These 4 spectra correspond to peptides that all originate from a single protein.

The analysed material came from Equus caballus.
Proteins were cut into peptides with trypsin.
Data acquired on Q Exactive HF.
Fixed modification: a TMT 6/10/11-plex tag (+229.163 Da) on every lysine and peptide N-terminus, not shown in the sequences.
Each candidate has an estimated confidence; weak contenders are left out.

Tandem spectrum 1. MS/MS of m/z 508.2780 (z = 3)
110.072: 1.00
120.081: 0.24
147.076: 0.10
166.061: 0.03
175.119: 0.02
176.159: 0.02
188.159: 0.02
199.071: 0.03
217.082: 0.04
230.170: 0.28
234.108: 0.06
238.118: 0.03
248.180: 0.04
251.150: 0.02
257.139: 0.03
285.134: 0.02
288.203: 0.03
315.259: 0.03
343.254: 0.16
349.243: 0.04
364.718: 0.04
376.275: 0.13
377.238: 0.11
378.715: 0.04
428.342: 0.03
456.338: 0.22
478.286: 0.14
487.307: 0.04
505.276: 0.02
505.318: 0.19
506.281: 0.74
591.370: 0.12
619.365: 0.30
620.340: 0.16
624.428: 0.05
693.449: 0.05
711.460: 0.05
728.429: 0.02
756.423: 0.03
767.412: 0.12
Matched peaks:
m/z 110.072: Imm-H
m/z 120.081: Imm-F
m/z 230.170: whole tag
m/z 251.150: internal IH
m/z 257.139: internal HF-28
m/z 285.134: internal HF
m/z 349.243: a1
m/z 376.275: y1
m/z 377.238: b1
m/z 378.715: b4(2+)
m/z 478.286: a2
m/z 487.307: y2-18
m/z 505.318: y2
m/z 506.281: b2
m/z 591.370: a3
m/z 619.365: b3
m/z 620.340: y3
m/z 728.429: a4
m/z 756.423: b4
m/z 767.412: y4
Suggested sequence: FEIHFDEK
Match probability: 99%

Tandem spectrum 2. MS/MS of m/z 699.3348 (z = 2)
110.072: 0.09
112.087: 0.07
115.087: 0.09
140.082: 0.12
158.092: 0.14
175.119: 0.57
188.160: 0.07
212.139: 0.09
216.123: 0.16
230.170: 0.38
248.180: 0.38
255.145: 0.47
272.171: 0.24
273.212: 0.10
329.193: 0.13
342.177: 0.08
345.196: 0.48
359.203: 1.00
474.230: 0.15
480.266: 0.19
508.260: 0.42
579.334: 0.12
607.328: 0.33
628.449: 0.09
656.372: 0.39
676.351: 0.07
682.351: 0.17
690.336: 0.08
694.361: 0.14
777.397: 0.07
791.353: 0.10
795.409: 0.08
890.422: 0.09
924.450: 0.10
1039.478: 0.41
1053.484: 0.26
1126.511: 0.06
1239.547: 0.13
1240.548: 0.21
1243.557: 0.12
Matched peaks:
m/z 112.087: Imm-R-17
m/z 158.092: y1-17
m/z 175.119: y1
m/z 230.170: whole tag
m/z 255.145: y2-17
m/z 272.171: y2
m/z 342.177: y3-17
m/z 345.196: b1
m/z 359.203: y3
m/z 474.230: y4
m/z 480.266: a2
m/z 508.260: b2
m/z 579.334: a3
m/z 607.328: b3
m/z 676.351: b4-18
m/z 690.336: parent-18(2+)
m/z 694.361: b4
m/z 777.397: b5-18
m/z 791.353: y7
m/z 795.409: b5
m/z 890.422: y8
m/z 924.450: b6
m/z 1039.478: b7
m/z 1053.484: y9
m/z 1126.511: b8
Suggested sequence: DYVSTEDSPR
Match probability: 99%

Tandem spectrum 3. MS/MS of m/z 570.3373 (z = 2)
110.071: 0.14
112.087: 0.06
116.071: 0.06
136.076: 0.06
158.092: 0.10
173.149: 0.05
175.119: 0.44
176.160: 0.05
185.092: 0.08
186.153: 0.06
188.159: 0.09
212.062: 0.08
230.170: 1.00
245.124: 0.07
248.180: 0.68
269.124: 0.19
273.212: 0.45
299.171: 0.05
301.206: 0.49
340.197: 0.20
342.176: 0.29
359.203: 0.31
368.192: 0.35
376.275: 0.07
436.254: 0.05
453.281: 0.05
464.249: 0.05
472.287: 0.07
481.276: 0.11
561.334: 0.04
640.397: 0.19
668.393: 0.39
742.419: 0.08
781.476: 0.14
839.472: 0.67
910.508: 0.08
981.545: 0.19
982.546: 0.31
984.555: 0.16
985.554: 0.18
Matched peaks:
m/z 112.087: Imm-R-17
m/z 158.092: y1-17
m/z 175.119: y1
m/z 185.092: internal PS
m/z 230.170: whole tag
m/z 245.124: y2-17
m/z 269.124: internal PGN
m/z 273.212: a1
m/z 301.206: b1
m/z 342.176: y3-17
m/z 359.203: y3
m/z 368.192: internal PGNV
m/z 472.287: y4
m/z 481.276: internal PGNVI
m/z 561.334: parent-18(2+)
m/z 640.397: a5
m/z 668.393: b5
m/z 742.419: y7
m/z 781.476: b6
m/z 839.472: y8
Suggested sequence: APGNVIPSR
Match probability: 99%

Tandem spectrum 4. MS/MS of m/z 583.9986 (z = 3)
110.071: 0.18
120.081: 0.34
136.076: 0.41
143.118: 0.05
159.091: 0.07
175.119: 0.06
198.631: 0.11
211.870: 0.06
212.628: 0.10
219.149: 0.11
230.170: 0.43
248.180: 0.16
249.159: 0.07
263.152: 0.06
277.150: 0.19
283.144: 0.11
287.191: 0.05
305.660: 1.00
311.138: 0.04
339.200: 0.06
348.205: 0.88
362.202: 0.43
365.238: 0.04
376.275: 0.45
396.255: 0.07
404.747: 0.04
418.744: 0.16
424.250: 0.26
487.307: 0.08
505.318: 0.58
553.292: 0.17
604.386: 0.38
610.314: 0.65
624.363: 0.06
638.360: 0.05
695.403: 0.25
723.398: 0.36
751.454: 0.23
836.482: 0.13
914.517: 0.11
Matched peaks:
m/z 110.071: Imm-H
m/z 120.081: Imm-F
m/z 136.076: Imm-Y
m/z 212.628: b2(2+)
m/z 230.170: whole tag
m/z 277.150: b3(2+)
m/z 283.144: internal YF-28
m/z 287.191: b1
m/z 305.660: b4(2+)
m/z 311.138: internal YF
m/z 362.202: b5(2+)
m/z 376.275: y1
m/z 396.255: a2
m/z 418.744: b6(2+)
m/z 424.250: b2
m/z 487.307: y2-18
m/z 505.318: y2
m/z 553.292: b3
m/z 604.386: y3
m/z 610.314: b4
m/z 695.403: a5
m/z 723.398: b5
m/z 751.454: y4
m/z 836.482: b6
m/z 914.517: y5
Suggested sequence: GHEGILYFVEK
Match probability: 99%

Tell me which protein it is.
Myomesin-1 (MYOM1, A0A9L0SLX0).